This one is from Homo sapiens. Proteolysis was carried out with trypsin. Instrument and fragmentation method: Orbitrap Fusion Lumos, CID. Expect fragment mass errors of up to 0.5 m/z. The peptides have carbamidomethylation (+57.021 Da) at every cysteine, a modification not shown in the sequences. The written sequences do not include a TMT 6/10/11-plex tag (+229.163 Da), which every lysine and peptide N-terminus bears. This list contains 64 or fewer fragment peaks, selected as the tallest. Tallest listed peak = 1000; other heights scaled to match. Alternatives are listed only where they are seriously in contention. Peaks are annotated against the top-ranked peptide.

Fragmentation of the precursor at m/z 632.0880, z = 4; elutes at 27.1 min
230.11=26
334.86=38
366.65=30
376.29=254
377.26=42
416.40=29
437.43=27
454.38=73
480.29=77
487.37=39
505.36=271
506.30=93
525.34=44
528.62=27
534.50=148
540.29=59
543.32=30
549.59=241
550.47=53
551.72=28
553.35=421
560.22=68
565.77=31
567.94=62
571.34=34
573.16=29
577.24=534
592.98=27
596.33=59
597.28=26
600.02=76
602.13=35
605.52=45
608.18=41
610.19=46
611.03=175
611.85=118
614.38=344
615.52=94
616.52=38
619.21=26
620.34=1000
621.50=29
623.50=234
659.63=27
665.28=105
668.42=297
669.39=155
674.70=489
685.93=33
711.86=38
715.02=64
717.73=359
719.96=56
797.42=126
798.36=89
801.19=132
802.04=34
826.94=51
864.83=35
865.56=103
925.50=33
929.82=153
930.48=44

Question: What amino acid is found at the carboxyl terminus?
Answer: Lysine (K)

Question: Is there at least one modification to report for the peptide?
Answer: Negative.

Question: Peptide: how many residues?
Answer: A total of 15 residues.

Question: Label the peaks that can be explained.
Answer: 376.29 (y1), 505.36 (y2), 668.42 (y3), 797.42 (y4), 925.50 (y5), 715.02 (y9²⁺), 549.59 (b6²⁺), 801.19 (b10²⁺), 534.50 (b10³⁺), 577.24 (b11³⁺), 929.82 (b12²⁺), 620.34 (b12³⁺), 674.70 (b13³⁺), 717.73 (b14³⁺), 377.26 (y1 iso1), 506.30 (y2 iso1), 669.39 (y3 iso1)

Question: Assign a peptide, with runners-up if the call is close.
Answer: SHTGQKPNEYQEYEK
Match probability: 99%

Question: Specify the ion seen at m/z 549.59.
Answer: The peak at m/z 549.59 is the ion b6²⁺, which here means the first 6 residues (SHTGQK), charge 2+.

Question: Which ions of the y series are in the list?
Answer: y1, y2, y3, y4, y5 and y9.

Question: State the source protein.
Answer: Zinc finger protein 14 (ZNF14, P17017), residues 124 to 138.